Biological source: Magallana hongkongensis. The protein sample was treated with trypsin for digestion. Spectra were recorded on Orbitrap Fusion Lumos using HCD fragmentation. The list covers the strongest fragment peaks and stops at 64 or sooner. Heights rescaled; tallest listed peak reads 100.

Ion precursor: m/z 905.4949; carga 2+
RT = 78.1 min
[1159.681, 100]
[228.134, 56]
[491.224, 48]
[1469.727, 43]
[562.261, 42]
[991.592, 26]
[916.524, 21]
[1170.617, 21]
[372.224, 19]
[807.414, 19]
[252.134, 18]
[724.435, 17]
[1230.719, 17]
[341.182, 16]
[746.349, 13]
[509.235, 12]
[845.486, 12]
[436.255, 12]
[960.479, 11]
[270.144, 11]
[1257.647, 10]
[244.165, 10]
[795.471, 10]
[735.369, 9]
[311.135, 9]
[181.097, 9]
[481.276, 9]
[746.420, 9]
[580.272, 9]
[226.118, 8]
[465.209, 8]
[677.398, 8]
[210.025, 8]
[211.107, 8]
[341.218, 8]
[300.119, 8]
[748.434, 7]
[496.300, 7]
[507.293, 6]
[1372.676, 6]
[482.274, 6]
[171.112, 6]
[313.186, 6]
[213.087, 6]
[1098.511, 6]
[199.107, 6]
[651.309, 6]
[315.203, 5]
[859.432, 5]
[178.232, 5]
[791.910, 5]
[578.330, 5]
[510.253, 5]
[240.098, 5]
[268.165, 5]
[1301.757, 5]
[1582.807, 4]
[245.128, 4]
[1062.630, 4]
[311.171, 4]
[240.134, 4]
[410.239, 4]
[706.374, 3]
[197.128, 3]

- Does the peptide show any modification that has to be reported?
  Yes. Reportable: cyclisation to pyroglutamate on the N-terminus.

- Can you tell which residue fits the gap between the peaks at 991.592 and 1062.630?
  That is a gap of 71.038, so it matches alanine (A) (residue mass 71.037).

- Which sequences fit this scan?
  [-17.0265]-QQAPTAAPAPVAPAAAVAPK, probability 99%

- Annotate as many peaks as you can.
  244.165 [y2 +PK], 315.203 [y3 +A], 724.435 [y8], 795.471 [y9 +A], 991.592 [y11 +PV], 496.300 [y11 2+], 1062.630 [y12 +A], 1159.681 [y13 +P], 1230.719 [y14 +A], 1301.757 [y15 +A], 240.098 [b2 +[-17.0265]-QQ], 311.135 [b3 +A], 509.235 [b5 +PT], 580.272 [b6 +A], 651.309 [b7 +A], 491.224 [b5-H2O], 562.261 [b6-H2O], 171.112 [int. VA], 181.097 [int. PT-H2O], 197.128 [int. PV], 199.107 [int. PT], 240.134 [int. AAP], 252.134 [int. APT-H2O], 268.165 [int. APV], 270.144 [int. APT], 311.171 [int. AAPA], 313.186 [int. AAAV], 341.182 [int. APTA], 410.239 [int. PAAAV], 436.255 [int. PAPVA], 481.276 [int. PAAAVA], 507.293 [int. PVAPAA]
Likely interfering peptide: VQLPDSPITINMEPQK, 2+, precursor 905.47. Ions: 228.134 [b2], 341.218 [b3], 372.224 [y3], 746.349 [y6], 859.432 [y7], 960.479 [y8], 1170.617 [y10], 1257.647 [y11], 1372.676 [y12], 1469.727 [y13], 1582.807 [y14]